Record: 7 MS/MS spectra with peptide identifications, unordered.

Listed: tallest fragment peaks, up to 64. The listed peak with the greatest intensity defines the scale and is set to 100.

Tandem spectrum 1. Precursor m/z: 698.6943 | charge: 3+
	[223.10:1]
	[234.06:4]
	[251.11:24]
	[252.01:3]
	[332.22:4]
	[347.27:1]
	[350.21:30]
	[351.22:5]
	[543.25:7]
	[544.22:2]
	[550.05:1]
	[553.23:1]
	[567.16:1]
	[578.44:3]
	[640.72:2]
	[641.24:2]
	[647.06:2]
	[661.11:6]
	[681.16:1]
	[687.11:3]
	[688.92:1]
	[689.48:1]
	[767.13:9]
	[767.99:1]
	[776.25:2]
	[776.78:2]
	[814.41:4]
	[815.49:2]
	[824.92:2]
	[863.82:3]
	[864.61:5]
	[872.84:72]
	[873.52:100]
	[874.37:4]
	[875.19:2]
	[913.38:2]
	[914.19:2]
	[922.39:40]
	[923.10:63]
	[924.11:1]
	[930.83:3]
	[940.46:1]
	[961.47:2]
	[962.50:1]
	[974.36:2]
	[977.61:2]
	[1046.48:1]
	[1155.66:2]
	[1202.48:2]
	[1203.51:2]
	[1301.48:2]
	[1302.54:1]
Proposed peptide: M[+15.9949]TTSGALFPSLVPGSRGASNK
Confidence: very likely
Calculated mass: 2093.0575 Da; Bonds covered: 6 of 20
Interpreted peaks: 332.22 b3-H2O, 350.21 b3, 351.22 b3 M+1, 543.25 y11 2+, 776.25 y8, 872.84 y18 2+, 873.52 y9, 874.37 y9 M+1, 922.39 b9, 923.10 y19 2+

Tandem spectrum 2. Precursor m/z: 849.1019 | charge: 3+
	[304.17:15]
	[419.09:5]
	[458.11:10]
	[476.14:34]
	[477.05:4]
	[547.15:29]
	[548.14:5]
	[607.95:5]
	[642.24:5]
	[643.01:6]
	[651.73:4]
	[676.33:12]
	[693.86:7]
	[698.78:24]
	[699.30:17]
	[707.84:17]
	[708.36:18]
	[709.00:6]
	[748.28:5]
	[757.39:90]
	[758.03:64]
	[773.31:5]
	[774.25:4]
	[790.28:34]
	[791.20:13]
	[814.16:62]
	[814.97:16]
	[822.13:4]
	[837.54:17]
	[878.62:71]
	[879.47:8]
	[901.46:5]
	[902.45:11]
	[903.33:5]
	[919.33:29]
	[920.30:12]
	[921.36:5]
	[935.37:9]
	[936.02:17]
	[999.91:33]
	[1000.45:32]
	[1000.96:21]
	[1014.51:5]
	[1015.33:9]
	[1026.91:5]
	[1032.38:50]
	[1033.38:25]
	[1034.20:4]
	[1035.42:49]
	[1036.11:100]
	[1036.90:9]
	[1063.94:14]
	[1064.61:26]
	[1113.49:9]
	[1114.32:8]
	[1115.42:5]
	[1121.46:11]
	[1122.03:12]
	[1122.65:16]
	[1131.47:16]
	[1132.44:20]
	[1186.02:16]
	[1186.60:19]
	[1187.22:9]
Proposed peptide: GVKIEFDEDDGPITVADAWRALK
Confidence: very likely
Calculated mass: 2544.2860 Da; Bonds covered: 5 of 22
Interpreted peaks: 643.01 b12-H2O 2+, 651.73 b12 2+, 699.30 y13 2+ or b13-H2O 2+, 708.36 b13 2+, 757.39 y14 2+, 814.16 y15 2+, 878.62 y16 2+, 1131.47 b10-NH3 or y20 2+

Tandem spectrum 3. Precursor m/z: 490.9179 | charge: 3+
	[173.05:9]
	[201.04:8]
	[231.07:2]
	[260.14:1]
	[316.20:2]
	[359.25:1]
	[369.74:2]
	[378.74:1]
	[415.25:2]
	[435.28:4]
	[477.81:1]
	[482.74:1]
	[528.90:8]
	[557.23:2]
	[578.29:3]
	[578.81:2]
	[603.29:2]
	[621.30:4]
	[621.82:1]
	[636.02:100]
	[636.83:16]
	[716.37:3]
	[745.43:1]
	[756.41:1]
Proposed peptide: SIDVACHPGYALPK
Confidence: very likely
Calculated mass: 1469.7337 Da; Bonds covered: 4 of 13
Interpreted peaks: 173.05 a2, 201.04 b2, 528.90 y10 2+, 578.29 y11 2+, 636.02 y12 2+, 745.43 y7

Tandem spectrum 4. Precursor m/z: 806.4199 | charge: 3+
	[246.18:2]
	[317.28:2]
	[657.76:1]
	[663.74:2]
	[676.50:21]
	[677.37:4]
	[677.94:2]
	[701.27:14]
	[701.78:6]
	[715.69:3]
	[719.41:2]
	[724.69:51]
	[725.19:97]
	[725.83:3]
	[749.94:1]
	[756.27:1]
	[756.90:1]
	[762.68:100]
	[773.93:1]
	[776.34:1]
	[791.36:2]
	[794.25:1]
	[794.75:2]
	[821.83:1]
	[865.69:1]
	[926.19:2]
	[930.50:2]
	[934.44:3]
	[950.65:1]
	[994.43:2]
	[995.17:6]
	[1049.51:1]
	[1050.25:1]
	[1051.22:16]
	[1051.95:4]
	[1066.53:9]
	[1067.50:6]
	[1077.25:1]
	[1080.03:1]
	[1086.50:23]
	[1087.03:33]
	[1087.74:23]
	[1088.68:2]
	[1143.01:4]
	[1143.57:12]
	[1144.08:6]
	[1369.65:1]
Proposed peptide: AEGAWPRGPGPGAVQREAAELAAR
Confidence: very likely
Calculated mass: 2416.2360 Da; Bonds covered: 2 of 23
Interpreted peaks: 246.18 y2, 701.27 y7 or b21 3+, 725.19 b22 3+, 1051.22 b21 2+, 1087.03 b22 2+

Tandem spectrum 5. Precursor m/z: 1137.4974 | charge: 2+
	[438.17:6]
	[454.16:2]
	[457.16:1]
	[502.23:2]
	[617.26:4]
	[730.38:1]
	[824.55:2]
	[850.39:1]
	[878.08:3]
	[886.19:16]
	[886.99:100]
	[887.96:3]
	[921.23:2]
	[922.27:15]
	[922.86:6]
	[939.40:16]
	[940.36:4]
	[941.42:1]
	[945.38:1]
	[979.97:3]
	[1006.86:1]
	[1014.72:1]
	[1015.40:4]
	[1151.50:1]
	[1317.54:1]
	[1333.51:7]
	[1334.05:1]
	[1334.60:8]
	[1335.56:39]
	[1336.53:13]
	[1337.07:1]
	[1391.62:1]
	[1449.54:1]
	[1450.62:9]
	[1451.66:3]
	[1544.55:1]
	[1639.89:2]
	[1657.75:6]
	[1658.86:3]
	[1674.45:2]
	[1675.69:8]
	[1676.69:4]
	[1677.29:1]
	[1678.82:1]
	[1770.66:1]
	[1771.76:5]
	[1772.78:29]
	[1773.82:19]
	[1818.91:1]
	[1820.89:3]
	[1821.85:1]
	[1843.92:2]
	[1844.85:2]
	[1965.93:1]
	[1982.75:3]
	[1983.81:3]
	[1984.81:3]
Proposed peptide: MLADAPPQDPSCCSGALYYGSK
Confidence: near certain
Calculated mass: 2272.9803 Da; Bonds covered: 11 of 21
Interpreted peaks: 454.16 y4, 502.23 b5, 617.26 y5, 730.38 y6, 878.08 y17-H2O 2+, 886.99 y17 2+, 922.86 y18 2+, 939.40 b9, 940.36 b9 M+1, 979.97 y19 2+, 1015.40 y20 2+, 1317.54 y13-H2O, 1335.56 y13, 1336.53 y13 M+1, 1450.62 y14, 1451.66 y14 M+1, 1675.69 y16, 1676.69 y16 M+1, 1772.78 y17, 1773.82 y17 M+1, 1820.89 b18, 1821.85 b18 M+1, 1843.92 y18, 1844.85 y18 M+1, 1983.81 b19, 1984.81 b19 M+1

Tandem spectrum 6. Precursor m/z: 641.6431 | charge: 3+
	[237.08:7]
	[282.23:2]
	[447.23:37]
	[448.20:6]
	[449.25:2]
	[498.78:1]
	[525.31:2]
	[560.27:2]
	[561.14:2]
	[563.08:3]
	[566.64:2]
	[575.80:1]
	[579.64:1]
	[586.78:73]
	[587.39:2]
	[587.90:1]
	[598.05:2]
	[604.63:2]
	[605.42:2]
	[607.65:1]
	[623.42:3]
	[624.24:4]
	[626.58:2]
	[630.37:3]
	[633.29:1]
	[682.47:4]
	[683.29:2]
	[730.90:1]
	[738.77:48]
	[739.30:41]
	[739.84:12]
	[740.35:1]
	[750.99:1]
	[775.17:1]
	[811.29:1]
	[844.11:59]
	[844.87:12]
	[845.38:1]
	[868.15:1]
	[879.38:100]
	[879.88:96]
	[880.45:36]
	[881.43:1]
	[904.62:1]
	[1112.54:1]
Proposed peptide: DDESNLVEEKSNM[+15.9949]IRK
Confidence: very likely
Calculated mass: 1921.9051 Da; Bonds covered: 3 of 15
Interpreted peaks: 447.23 b4, 448.20 b4 M+1, 563.08 y4, 624.24 b11 2+, 738.77 y12 2+, 879.88 b15-H2O 2+

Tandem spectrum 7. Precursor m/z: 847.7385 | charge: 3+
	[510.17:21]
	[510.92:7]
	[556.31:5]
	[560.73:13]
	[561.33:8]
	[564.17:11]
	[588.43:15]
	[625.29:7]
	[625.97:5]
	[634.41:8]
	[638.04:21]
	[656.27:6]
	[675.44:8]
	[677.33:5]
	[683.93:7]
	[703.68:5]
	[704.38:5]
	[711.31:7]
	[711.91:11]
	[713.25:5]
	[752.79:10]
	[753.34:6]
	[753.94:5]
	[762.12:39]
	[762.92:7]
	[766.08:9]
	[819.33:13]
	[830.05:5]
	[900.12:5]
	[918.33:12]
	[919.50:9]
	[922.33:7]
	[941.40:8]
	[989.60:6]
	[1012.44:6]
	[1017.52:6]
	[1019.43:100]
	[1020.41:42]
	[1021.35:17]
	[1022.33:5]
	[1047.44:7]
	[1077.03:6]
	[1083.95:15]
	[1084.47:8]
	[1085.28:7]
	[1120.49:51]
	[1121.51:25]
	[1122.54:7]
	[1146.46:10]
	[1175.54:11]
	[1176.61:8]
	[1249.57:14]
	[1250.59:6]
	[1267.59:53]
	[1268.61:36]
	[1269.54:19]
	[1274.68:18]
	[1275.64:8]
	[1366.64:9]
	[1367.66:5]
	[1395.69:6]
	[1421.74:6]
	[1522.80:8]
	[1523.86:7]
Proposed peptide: VEKPTADAEAYVFTPNMICAGGEK
Confidence: very likely
Calculated mass: 2540.1927 Da; Bonds covered: 9 of 23
Interpreted peaks: 510.17 y10 2+, 560.73 y11 2+, 564.17 y6, 588.43 b11 2+, 625.29 y12-H2O 2+, 634.41 y12 2+, 638.04 b12 2+, 677.33 y7, 683.93 y13 2+, 711.31 b13 2+, 752.79 b14-H2O 2+, 762.12 b14 2+, 922.33 y9, 941.40 b9, 989.60 b18 2+, 1012.44 b10, 1019.43 y10, 1020.41 y10 M+1, 1083.95 y21-H2O 2+, 1120.49 y11, 1121.51 y11 M+1, 1175.54 b11, 1176.61 b11 M+1, 1249.57 y12-H2O, 1267.59 y12, 1268.61 y12 M+1, 1274.68 b12, 1275.64 b12 M+1, 1366.64 y13, 1367.66 y13 M+1, 1421.74 b13, 1522.80 b14, 1523.86 b14 M+1

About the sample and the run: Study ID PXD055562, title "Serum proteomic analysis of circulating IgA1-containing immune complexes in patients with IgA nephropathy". The sample is from Homo sapiens. The study asks which serum proteins travel with IgA1 in circulating immune complexes in IgA nephropathy. Serum IgA1 from patients and healthy controls was purified and separated by size exclusion chromatography into three molecular forms: immune complexes, polymeric IgA1 and monomeric IgA1. Each form was proteolytically digested and its proteome profiled by LC-MS. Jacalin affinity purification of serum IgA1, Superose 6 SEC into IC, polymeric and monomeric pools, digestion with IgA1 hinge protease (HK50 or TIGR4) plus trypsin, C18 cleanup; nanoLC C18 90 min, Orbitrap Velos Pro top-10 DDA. Proteins were digested with trypsin. Instrument used: LTQ Orbitrap Velos. MS2 resolution: low (0.5 m/z tolerance).